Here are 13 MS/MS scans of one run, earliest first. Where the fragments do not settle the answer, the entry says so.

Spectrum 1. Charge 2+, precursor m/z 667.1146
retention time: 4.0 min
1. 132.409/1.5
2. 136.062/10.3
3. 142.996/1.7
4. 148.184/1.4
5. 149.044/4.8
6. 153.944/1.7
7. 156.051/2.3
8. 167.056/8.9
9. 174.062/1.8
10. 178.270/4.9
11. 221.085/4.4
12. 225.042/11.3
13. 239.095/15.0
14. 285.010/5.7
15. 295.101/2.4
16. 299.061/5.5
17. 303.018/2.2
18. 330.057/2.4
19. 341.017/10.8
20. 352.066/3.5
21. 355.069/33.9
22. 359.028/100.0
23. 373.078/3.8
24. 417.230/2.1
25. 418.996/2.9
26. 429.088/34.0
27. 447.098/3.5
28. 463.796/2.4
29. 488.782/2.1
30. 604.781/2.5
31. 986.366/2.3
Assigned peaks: nothing assigned
Candidate sequences: no confident match
Observed mass: 1332.215 Da

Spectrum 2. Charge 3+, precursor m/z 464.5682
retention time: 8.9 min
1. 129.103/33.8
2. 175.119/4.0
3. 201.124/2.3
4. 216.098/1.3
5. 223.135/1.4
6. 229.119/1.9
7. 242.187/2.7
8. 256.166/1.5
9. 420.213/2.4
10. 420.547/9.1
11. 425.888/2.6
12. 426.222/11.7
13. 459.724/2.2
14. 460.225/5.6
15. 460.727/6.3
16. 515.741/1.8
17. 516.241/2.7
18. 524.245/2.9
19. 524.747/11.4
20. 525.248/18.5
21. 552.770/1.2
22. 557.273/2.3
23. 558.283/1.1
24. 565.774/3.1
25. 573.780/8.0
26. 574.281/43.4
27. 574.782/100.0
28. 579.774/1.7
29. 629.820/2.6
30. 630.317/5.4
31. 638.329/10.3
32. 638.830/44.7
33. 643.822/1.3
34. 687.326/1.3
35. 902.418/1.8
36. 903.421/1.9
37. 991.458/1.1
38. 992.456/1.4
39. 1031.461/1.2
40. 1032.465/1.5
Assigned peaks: nothing assigned
Candidate sequences: none found
Observed mass: 1390.683 Da

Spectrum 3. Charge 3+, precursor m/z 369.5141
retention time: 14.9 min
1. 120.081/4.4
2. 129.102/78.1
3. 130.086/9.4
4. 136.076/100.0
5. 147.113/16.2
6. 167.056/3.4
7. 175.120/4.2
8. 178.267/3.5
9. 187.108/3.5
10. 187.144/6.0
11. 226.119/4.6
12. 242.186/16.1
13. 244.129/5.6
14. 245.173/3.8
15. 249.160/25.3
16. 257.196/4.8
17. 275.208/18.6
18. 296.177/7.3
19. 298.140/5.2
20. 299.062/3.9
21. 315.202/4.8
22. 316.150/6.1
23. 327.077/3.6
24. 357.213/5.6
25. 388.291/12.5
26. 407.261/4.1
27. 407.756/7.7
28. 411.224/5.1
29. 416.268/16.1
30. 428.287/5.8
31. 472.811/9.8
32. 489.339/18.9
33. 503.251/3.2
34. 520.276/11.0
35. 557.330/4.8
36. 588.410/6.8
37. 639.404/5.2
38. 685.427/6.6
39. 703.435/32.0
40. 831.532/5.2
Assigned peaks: nothing assigned
Candidate sequences: not identified
Observed mass: 1105.520 Da
Some peaks fit a peptide that may have been co-isolated: YLKDVTLKK, 3+, precursor 369.90. Ions: 147.113 y1, 275.208 y2, 388.291 y3, 489.339 y4, 520.276 b4, 588.410 y5, 703.435 y6, 831.532 y7

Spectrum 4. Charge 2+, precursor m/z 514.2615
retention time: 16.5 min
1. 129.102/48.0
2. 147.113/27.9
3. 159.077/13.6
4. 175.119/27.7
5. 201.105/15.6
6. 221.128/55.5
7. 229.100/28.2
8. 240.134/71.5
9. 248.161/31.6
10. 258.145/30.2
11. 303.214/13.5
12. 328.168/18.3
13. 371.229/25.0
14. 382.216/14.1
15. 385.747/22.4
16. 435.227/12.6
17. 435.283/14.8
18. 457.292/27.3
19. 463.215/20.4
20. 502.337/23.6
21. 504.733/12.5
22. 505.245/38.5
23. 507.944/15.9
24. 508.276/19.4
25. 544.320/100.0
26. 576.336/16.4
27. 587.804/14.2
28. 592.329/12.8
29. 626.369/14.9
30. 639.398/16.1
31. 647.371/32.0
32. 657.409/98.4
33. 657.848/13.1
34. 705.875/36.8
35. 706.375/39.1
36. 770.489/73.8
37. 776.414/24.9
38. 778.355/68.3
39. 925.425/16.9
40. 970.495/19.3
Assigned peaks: nothing assigned
Candidate sequences: no reliable match
Observed mass: 1026.508 Da
Some peaks fit a peptide that may have been co-isolated: GTVLLSGPRK, 2+, precursor 514.32. Ions: 147.113 y1, 159.077 b2, 258.145 b3, 303.214 y2, 371.229 b4, 544.320 y5, 657.409 y6, 770.489 y7

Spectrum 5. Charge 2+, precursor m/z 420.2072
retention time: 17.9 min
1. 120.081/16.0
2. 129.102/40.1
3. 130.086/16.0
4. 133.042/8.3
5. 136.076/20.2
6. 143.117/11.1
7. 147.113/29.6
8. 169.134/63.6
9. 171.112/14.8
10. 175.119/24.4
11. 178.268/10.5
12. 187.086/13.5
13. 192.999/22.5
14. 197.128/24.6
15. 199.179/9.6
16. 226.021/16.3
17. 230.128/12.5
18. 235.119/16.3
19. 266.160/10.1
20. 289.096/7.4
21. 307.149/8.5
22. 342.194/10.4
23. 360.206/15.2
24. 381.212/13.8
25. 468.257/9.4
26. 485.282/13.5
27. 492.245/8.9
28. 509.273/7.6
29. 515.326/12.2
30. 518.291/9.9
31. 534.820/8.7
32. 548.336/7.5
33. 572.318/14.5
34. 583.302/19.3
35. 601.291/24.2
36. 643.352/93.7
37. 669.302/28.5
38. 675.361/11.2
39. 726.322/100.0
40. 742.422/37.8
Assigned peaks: 120.081 Imm-F, 129.102 y1-H2O, 130.086 y1-NH3, 133.042 Imm-C(cam), 143.117 a2, 147.113 y1, 171.112 b2, 381.212 y3, 492.245 y4-NH3, 509.273 y4, 669.302 y5, 726.322 y6
Candidate sequences:
- LGC(+57.02)QSFK 90%
Molecular formula: C36H58N10O11S
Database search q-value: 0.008
Observed mass: 838.400 Da

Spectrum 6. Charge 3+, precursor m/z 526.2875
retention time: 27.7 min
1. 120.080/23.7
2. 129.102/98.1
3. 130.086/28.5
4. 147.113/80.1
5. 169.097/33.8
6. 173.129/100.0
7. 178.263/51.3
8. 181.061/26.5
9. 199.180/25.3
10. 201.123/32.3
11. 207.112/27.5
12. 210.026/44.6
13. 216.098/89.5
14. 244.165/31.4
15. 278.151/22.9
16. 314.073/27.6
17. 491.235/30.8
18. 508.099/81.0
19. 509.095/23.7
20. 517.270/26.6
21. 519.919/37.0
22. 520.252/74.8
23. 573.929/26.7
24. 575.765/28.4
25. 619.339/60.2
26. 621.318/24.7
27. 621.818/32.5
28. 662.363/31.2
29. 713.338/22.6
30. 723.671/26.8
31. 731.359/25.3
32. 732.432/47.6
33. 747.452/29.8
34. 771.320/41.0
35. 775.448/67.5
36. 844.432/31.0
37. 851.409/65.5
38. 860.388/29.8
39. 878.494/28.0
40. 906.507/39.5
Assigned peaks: nothing assigned
Candidate sequences: no peptide assigned
Observed mass: 1575.841 Da

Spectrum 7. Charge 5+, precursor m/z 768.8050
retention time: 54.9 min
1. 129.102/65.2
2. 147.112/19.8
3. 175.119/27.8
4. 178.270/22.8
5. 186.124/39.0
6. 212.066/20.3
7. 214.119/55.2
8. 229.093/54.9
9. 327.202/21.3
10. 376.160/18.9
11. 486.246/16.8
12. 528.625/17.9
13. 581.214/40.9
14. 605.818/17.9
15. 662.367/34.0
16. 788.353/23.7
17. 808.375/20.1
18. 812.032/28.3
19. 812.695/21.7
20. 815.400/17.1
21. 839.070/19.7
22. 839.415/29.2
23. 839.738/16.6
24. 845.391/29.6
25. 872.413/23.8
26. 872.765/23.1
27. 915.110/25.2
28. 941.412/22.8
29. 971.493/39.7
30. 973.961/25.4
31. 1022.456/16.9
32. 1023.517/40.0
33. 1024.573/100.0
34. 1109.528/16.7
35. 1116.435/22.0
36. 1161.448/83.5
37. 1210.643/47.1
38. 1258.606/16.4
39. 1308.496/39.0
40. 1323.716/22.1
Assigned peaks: nothing assigned
Candidate sequences: unassigned
Observed mass: 3838.989 Da

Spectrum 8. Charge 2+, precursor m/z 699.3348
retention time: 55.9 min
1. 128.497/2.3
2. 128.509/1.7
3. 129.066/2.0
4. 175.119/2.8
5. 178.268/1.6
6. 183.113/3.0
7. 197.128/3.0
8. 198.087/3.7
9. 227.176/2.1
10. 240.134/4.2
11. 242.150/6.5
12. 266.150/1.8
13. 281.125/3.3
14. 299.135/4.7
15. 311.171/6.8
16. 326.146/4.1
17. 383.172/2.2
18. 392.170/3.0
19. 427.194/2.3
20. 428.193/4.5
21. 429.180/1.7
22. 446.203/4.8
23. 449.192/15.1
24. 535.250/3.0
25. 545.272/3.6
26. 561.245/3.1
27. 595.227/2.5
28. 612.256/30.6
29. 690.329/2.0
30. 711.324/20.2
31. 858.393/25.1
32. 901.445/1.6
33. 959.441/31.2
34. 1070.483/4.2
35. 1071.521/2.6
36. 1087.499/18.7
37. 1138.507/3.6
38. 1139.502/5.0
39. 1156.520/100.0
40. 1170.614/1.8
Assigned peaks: nothing assigned
Candidate sequences: unassigned
Observed mass: 1396.655 Da

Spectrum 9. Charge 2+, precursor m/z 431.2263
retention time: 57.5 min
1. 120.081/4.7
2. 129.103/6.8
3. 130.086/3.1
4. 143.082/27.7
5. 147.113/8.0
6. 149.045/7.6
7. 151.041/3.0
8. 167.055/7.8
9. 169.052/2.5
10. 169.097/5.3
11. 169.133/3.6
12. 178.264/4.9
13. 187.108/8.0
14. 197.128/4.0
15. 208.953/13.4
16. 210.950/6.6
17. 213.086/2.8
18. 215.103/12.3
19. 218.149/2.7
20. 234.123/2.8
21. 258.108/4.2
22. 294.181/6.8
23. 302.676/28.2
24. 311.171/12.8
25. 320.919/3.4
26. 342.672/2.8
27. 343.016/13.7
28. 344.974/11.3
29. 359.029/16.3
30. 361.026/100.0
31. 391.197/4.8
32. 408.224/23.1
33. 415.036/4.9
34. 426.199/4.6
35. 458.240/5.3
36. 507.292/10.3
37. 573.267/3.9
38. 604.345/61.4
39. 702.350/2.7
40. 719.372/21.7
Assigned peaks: nothing assigned
Candidate sequences: no reliable match
Observed mass: 860.438 Da

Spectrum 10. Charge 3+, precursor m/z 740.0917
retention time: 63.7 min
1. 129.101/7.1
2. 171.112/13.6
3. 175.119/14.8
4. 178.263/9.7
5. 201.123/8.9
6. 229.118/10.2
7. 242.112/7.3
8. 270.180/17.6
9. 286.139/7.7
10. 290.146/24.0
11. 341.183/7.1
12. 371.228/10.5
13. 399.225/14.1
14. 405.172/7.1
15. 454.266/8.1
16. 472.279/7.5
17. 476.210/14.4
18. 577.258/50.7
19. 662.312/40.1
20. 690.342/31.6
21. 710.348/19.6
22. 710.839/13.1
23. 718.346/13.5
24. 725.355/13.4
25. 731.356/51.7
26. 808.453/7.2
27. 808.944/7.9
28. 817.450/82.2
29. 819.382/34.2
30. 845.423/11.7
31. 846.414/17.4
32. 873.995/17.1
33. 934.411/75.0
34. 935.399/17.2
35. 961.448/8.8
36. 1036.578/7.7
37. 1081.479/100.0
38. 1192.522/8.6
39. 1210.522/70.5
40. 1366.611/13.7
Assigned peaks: 175.119 y1, 242.112 b3-H2O, 341.183 b4-H2O, 454.266 b5-H2O, 472.279 b5, 808.453 y14-H2O²⁺, 808.944 y14-NH3²⁺, 817.450 y14²⁺, 873.995 y15²⁺, 1036.578 y8
Candidate sequences:
- TGTVLIPGTTQLTQKDILYR 60%
Observed mass: 2217.253 Da

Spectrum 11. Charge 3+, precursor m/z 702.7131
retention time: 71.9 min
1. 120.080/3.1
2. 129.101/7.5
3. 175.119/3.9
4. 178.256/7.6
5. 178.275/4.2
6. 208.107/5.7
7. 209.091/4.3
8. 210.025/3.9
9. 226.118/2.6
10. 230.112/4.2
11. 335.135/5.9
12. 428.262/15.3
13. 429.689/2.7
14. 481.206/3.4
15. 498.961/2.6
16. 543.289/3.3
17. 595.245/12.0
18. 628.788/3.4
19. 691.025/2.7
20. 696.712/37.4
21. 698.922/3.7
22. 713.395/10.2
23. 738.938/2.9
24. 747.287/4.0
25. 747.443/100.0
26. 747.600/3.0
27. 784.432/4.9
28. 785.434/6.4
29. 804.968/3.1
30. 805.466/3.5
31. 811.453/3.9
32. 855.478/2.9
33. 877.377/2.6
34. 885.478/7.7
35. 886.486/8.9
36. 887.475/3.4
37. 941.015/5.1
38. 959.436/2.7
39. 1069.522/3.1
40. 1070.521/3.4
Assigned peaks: 175.119 y1, 208.107 b2-H2O, 209.091 b2-NH3, 226.118 b2, 481.206 b5-NH3, 595.245 b6-H2O, 696.712 prec-H2O³⁺, 698.922 y12²⁺, 738.938 y13-NH3²⁺, 747.443 y13²⁺, 804.968 y14²⁺, 805.466 y14²⁺ iso1, 855.478 y15²⁺, 941.015 y17²⁺
Candidate sequences:
- QPGNTDPPTVIRDSINLLR 90%
Molecular formula: C90H152N28O30
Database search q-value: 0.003
Observed mass: 2105.117 Da

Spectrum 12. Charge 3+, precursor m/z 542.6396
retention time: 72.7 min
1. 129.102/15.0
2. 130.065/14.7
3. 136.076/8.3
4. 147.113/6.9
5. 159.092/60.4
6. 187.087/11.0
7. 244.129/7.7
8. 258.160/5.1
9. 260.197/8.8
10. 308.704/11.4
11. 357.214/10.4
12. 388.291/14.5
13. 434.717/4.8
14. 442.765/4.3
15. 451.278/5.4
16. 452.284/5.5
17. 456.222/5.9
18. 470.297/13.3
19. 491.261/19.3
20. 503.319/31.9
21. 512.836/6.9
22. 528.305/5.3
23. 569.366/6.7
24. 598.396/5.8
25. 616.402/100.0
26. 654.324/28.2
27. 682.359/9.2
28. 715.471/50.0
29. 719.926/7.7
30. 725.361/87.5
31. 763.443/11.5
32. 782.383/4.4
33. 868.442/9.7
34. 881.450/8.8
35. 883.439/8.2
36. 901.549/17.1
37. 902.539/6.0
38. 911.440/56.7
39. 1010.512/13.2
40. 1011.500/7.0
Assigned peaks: 129.102 y1-H2O, 147.113 y1, 244.129 int AAT, 260.197 y2, 308.704 y5²⁺, 357.214 int DIK, 388.291 y3, 470.297 int DIKL, 598.396 y5-H2O, 616.402 y5, 1010.512 b10
Candidate sequences:
- ILQDAATEAPDIKLK 30%
Observed mass: 1624.897 Da

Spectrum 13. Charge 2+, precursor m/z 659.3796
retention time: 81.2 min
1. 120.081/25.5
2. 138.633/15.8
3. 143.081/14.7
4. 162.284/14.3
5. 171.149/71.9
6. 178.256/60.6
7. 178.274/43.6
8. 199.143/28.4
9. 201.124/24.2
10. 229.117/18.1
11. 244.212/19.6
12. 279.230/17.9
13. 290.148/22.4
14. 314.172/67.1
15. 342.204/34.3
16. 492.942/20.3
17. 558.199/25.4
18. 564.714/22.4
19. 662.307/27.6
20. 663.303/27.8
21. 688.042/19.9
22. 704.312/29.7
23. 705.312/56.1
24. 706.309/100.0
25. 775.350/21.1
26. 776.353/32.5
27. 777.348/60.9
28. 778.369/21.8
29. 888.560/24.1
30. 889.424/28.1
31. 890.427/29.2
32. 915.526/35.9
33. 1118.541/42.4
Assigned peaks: nothing assigned
Candidate sequences: no reliable match
Observed mass: 1316.745 Da

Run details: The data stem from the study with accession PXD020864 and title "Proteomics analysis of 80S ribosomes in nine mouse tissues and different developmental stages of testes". Biological source: Mus musculus. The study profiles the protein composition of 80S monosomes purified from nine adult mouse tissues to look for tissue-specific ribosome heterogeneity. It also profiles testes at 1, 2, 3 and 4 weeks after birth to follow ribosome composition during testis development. The proteins underwent trypsin digestion. These are HCD spectra acquired on Orbitrap Fusion Lumos.